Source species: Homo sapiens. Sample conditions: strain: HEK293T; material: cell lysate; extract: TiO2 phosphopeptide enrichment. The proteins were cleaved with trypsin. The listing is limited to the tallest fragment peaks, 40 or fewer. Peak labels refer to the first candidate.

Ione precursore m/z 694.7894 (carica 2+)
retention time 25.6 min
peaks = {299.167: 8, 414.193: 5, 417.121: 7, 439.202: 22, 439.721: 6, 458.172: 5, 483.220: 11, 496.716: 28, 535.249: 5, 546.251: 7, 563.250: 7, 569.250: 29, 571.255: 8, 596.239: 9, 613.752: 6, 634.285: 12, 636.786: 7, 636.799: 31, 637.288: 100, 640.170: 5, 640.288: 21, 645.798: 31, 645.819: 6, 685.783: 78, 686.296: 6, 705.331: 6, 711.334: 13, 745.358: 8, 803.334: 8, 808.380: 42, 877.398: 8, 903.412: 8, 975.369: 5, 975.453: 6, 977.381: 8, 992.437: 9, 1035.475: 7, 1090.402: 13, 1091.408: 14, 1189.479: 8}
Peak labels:
ion	m/z
y4	569.250
y5 +A	640.288
y6 +A	711.334
y7 +P	808.380
y8 +S(ph)	975.369
y9 +D	1090.402
y10 +V	1189.479
b3 +QAV	299.167
b4 +D	414.193
y8-H3PO4	877.398
y8-H3PO4++	439.202
y9-H3PO4	992.437
y9-H3PO4++	496.716
y10-H3PO4++	546.251
b5-H3PO4	483.220
precursor-H3PO4++	645.798
precursor-H2O++	685.783
y9 13C	1091.408
Top hit: QAVDS(ph)PAASFC(cam)R
Confidence in the match: 99%
Other possibilities: n/a
PTMs: phosphorylation on S5 and carbamidomethylation on C11; Formula: C54H86N17O22PS; Error: +3.7 ppm; Intensity explained: 56%; Cleavages seen: 7 of 11; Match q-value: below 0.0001; From protein: Nucleolar protein 6 (NOL6, Q9H6R4); Stretches of unproven order: Q1-A2, S9-R12